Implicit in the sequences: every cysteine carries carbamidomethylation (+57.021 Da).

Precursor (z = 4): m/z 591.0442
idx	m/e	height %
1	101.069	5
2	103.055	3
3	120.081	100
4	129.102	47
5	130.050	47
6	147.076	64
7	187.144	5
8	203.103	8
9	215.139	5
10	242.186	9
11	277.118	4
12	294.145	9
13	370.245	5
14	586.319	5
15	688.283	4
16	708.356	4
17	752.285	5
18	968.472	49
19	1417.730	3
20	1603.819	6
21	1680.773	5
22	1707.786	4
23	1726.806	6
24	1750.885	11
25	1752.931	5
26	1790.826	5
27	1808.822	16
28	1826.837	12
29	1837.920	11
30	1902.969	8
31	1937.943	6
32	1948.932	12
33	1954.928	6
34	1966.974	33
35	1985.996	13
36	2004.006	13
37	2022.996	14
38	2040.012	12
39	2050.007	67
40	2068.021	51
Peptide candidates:
#1 IKQSELSAKM(+15.99)REWFSETFQ - 98%
Formula: C105H161N27O33S
Calculated mass: 2360.1471 Da
Explained intensity: 67%
Cleavages seen: 10 of 18
Protein: Apolipoprotein C-I (APOC1, P02654)
Position in protein: 55-73
Taxon: Homo sapiens
Residues the ladder does not order: I1-K2, S4-E5, L6-E12
Assigned peaks: 120.081: Imm-F, 130.050: y1-NH3+, 147.076: y1+, 242.186: b2+, 277.118: y2-NH3+, 294.145: y2+, 370.245: b3+, 586.319: b5+, 1417.730: b12+, 1603.819: b13+, 1750.885: b14+, 1837.920: b15+, 1902.969: b16-CH4SO+, 1948.932: b16-H2O+, 1966.974: b16+, 2004.006: b17-CH4SO+, 2040.012: a17+, 2050.007: b17-H2O+, 2068.021: b17+

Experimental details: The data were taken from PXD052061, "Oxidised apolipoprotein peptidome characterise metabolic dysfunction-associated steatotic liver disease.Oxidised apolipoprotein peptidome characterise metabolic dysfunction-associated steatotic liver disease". The sample was taken from Homo sapiens. The sample: material: serum. Note that the peptides were measured with no protease digestion. Mass spectrometer used: Q Exactive.